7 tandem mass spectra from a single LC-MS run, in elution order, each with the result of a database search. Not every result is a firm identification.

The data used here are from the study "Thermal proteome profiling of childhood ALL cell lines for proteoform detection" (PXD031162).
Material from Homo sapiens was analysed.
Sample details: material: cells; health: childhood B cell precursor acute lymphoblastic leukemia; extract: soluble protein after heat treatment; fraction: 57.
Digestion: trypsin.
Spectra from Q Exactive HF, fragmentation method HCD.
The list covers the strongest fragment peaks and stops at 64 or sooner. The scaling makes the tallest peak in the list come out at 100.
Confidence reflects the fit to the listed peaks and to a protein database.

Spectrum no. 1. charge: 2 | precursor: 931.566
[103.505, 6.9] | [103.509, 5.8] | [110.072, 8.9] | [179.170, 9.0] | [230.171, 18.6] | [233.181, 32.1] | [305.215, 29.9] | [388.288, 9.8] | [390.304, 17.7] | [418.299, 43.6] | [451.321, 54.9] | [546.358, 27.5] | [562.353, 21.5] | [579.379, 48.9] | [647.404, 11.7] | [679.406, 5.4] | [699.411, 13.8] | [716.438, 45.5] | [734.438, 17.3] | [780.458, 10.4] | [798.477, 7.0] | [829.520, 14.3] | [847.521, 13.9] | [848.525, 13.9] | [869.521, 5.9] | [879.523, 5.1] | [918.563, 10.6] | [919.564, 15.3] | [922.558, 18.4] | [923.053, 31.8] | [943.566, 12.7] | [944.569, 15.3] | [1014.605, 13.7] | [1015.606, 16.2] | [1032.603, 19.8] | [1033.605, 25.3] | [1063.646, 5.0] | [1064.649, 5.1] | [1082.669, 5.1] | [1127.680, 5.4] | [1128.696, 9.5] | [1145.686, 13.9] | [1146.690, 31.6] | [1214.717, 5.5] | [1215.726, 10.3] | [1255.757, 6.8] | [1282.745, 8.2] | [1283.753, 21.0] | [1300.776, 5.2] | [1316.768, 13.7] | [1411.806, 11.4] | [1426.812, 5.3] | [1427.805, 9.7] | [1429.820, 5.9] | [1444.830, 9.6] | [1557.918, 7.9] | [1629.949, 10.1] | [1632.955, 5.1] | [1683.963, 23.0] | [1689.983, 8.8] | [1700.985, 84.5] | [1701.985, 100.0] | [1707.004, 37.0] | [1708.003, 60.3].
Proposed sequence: (tmtpro)-LQTSLANLHQK(tmtpro) picked at isotope +1 99%
Fragment matches:
y_1 451.321
y_2 579.379
y_3 716.438
b_1 418.299
b_8 M+1 1146.690
cleaved tag 305.215
b_2 546.358
b_7 M+1 1033.605
y_2-NH3 562.353
b_9 M+1 1283.753
b_7 1032.603
a_1 390.304
b_4 734.438
y_6 M+1 1015.606
y_5 M+1 944.569
b_6 M+1 919.564
y_4 829.520
b_8 1145.686
b_5 M+1 848.525
b_5 847.521
y_3-NH3 699.411
y_6 1014.605
y_5 943.566
b_3 647.404
b_6 918.563
y_8 M+1 1215.726
y_10-NH3 M+1 1427.805
Imm-H 110.072
b_9 1282.745
y_8 1214.717
y_7 1127.680
y_10-NH3 1426.812

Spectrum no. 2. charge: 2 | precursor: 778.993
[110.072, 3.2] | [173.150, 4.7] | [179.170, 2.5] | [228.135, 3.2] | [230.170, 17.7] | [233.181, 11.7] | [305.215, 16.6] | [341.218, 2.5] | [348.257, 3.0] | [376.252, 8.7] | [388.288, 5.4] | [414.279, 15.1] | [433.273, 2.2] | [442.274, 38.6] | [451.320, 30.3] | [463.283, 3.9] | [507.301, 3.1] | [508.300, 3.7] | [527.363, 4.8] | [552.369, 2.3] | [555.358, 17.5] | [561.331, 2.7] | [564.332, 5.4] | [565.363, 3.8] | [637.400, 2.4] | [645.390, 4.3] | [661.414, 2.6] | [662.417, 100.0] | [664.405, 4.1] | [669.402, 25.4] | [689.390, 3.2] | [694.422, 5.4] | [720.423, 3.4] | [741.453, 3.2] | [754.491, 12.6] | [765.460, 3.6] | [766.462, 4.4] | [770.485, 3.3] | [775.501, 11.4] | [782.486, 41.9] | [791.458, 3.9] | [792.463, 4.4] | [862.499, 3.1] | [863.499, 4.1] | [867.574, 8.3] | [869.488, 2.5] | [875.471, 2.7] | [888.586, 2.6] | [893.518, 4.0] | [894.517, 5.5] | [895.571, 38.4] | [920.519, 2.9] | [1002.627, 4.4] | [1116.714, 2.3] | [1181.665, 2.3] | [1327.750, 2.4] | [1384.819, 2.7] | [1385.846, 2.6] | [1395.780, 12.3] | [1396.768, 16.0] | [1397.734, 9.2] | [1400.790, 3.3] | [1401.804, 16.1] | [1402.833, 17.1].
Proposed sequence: (tmtpro)-HINLIPNK(tmtpro) 99%
Fragment matches:
y_3 662.417
b_4 782.486
b_1 442.274
b_5 895.571
y_1 451.320
b_3 669.402
b_2 555.358
cleaved tag 305.215
a_1 414.279
a_4 754.491
y_4 775.501
a_5 867.574
a_2 527.363
y_6 1002.627
y_3-NH3 645.390
y_2 565.363
b_4-NH3 765.460
precursor-NH3²⁺ 770.485
int. IN 228.135
Imm-H 110.072
y_5 888.586
int. INL 341.218

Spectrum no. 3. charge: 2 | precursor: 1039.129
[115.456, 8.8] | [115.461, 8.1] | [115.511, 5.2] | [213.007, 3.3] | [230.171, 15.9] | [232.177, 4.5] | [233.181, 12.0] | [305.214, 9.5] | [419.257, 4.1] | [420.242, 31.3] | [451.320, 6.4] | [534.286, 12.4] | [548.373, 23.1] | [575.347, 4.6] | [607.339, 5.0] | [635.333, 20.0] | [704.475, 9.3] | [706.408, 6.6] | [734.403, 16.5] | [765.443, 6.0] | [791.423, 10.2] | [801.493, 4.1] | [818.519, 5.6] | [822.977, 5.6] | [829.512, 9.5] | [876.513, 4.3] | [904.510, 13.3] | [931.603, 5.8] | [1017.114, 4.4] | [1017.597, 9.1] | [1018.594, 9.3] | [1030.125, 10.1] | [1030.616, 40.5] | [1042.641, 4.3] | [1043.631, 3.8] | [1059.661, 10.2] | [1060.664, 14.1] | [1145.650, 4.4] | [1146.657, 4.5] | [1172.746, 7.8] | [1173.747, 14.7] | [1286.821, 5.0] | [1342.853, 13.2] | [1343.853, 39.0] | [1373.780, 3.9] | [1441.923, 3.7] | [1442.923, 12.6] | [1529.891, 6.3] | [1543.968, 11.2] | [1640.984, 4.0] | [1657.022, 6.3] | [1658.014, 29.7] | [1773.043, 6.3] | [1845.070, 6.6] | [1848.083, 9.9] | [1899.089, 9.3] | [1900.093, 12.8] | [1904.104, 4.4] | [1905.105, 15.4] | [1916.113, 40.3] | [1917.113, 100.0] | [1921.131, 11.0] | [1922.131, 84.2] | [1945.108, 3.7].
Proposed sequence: (tmtpro)-N(deam)NTVGLIQLNRPK(tmtpro) picked at isotope +1 75% or (tmtpro)-NN(deam)TVGLIQLNRPK(tmtpro) picked at isotope +1 15%
Fragment matches, taking the likeliest candidate:
y_9 M+1 1343.853
b_1 420.242
y_12 M+1 1658.014
y_2 548.373
b_3 635.333
b_4 734.403
y_7 M+1 1173.747
y_6 M+1 1060.664
b_6 904.510
y_9 1342.853
y_10 M+1 1442.923
b_2 534.286
y_6 1059.661
b_5 791.423
cleaved tag 305.214
y_3 704.475
b_7 M+1 1018.594
b_7 1017.597
y_7 1172.746
a_4 706.408
y_1 451.320
y_12 1657.022
y_5 931.603
y_4 818.519
a_3 607.339
b_8 M+1 1146.657
b_8 1145.650
a_6 876.513
y_6-NH3 1042.641
y_4-NH3 801.493
y_10 1441.923

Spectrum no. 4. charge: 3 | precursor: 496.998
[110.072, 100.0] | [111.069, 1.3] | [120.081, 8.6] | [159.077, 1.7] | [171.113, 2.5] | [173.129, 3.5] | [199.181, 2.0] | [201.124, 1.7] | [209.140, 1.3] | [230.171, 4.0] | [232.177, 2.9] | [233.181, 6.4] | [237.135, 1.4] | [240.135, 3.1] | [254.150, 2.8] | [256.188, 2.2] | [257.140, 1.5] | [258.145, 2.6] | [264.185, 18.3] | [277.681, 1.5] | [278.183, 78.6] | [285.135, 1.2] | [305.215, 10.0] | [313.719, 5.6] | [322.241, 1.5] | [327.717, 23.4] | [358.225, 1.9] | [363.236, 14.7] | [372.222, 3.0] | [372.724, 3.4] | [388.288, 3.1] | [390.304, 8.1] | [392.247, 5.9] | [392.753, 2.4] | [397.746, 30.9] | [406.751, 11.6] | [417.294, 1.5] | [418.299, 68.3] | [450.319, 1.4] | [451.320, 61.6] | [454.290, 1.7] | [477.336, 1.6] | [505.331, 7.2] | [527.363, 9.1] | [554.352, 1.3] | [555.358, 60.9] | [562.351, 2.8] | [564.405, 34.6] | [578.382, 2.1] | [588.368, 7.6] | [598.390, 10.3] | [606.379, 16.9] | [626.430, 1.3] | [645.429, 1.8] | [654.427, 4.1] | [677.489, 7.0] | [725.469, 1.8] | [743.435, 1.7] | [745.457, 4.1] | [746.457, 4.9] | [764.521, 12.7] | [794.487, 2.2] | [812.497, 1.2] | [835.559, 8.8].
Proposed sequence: (tmtpro)-LHVASLIK(tmtpro) 99%
Fragment matches:
Imm-H 110.072
b_2²⁺ 278.183
b_1 418.299
y_1 451.320
b_2 555.358
y_2 564.405
b_5-H2O²⁺ 397.746
b_3²⁺ 327.717
b_4²⁺ 363.236
y_4 764.521
b_5²⁺ 406.751
cleaved tag 305.215
a_2 527.363
y_5 835.559
a_1 390.304
y_3 677.489
b_3 654.427
int. SL-CO 173.129
int. VAS-H2O 240.135
int. VAS 258.145
int. VA 171.113
b_5-H2O 794.487
b_4 725.469
b_6-H2O²⁺ 454.290
int. SL 201.124
int. AS 159.077
int. HV 237.135
a_3 626.430
int. HV-CO 209.140
b_5 812.497

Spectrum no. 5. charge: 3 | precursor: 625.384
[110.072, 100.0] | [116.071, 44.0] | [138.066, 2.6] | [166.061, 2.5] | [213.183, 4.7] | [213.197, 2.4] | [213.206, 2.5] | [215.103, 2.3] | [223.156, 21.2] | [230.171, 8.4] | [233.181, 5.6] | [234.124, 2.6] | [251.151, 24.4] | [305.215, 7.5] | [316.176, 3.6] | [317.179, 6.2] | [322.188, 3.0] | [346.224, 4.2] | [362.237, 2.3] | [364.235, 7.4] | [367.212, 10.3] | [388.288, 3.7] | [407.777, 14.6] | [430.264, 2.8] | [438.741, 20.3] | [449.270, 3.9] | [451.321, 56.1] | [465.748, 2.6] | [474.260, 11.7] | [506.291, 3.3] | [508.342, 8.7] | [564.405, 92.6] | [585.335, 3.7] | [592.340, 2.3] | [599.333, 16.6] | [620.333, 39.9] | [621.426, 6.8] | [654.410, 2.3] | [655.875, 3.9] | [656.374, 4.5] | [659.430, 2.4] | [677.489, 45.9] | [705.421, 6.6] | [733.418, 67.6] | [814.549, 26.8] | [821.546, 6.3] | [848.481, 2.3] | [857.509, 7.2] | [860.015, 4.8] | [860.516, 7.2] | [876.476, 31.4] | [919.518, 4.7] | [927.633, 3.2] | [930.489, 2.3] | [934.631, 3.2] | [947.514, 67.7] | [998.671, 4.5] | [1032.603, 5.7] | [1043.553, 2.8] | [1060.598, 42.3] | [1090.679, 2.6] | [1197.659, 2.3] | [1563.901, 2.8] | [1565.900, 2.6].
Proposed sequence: (tmtpro)-GSGNLE(me)AIHIIK(tmtpro) 90%
Fragment matches:
Imm-H 110.072
y_2 564.405
b_7 947.514
b_5 733.418
y_1 451.321
y_3 677.489
b_8 1060.598
b_4 620.333
b_6 876.476
y_4 814.549
int. IH 251.151
int. IH-CO 223.156
b_9²⁺ 599.333
y_4²⁺ 407.777
cleaved tag 305.215
int. IHI 364.235
a_5 705.421
a_8 1032.603
a_7 919.518
y_6 998.671
b_10²⁺ M+1 656.374
b_2 449.270
b_10²⁺ 655.875
b_3 506.291
y_5 927.633
int. AIH 322.188
b_9 1197.659
a_4 592.340
a_6 848.481
b_1 362.237
b_7-NH3 930.489
int. E(me)A 215.103

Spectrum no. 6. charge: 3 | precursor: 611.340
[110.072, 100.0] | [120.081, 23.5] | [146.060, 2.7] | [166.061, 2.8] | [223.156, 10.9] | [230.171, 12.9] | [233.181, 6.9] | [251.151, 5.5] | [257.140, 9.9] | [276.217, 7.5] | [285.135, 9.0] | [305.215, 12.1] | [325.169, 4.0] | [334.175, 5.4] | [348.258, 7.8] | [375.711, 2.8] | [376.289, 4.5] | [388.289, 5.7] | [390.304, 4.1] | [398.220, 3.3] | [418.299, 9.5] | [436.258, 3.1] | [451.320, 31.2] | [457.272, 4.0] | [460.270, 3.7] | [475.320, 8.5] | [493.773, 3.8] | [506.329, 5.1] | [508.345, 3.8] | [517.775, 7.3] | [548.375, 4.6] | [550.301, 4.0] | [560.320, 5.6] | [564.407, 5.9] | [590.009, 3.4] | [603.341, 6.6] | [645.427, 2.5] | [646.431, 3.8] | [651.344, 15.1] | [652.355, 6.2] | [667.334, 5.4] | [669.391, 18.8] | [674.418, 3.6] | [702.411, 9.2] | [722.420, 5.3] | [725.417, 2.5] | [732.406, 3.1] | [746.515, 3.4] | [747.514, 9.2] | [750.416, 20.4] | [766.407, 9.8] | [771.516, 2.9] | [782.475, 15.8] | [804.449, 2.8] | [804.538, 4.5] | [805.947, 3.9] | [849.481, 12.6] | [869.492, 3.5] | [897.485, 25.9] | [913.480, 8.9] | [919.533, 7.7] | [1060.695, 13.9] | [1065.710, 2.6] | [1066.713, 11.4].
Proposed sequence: (tmtpro)-M(ox)NTVFHIW(diox)K(tmtpro) 90%
Fragment matches:
Imm-H 110.072
y_1 451.320
Imm-F 120.081
y_2 669.391
y_3 782.475
b_5-CH4SO 849.481
cleaved tag 305.215
b_4 766.407
b_4-CH4SO 702.411
b_5 913.480
y_4 919.533
b_3-CH4SO 603.341
y_4²⁺ 460.270
precursor-CH4SO³⁺ 590.009
int. FHI 398.220

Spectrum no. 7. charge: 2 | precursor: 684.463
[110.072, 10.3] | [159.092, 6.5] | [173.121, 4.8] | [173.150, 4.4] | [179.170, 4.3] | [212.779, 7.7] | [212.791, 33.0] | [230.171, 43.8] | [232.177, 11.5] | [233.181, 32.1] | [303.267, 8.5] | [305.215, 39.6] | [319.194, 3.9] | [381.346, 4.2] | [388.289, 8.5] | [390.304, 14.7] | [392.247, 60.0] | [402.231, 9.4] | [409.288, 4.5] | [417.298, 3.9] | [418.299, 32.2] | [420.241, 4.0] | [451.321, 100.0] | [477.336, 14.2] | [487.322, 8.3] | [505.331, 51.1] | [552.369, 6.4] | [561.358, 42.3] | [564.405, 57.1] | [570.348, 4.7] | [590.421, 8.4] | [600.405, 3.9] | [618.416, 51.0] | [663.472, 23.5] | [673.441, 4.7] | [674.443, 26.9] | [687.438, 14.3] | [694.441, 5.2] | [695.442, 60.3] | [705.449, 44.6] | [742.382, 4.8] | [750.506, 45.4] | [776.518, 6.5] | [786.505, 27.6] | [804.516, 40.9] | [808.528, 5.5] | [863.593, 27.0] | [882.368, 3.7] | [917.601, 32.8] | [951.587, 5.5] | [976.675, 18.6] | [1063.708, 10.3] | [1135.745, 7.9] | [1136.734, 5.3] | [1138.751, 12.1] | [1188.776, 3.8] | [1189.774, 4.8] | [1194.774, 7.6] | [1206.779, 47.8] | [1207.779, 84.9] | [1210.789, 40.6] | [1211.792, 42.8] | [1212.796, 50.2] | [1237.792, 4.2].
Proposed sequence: (tmtpro)-SILSVLK(tmtpro) 99%
Fragment matches:
y_1 451.321
b_1 392.247
y_2 564.405
b_2 505.331
b_3 618.416
y_4 750.506
b_4 705.449
b_5 804.516
cleaved tag 305.215
b_6 917.601
b_5-H2O 786.505
y_5 863.593
y_3 663.472
y_6 976.675
b_4-H2O 687.438
a_2 477.336
a_3 590.421
b_2-H2O 487.322
a_5 776.518
b_3-H2O 600.405